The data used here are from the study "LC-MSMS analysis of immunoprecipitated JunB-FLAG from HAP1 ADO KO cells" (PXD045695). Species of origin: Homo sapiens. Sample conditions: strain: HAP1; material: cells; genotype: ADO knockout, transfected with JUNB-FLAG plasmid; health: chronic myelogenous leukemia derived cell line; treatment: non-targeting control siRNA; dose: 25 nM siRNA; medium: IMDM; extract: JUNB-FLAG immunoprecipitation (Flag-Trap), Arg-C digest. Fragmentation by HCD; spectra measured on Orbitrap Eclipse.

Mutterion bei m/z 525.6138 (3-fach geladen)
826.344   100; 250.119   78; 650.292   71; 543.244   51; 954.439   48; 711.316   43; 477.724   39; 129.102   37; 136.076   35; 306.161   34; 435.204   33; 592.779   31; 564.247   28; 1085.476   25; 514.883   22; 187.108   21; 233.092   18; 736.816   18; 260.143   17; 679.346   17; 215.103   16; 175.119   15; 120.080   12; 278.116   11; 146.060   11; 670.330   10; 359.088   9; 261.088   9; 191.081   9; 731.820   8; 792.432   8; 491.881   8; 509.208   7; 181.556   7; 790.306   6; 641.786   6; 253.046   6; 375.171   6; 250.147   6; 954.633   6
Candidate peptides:
#1 QREQQLLEFLDR, high
Error: -1.1 ppm | Backbone bonds with an ion: 4 of 11 | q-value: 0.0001 | Measured neutral mass: 1573.820 Da | Order taken from the database: Q1-Q5, E8-D11
Ions assigned: {"679.346": "y5", "175.119": "y1", "120.080": "imm(F)", "670.330": "b5", "792.432": "y6"}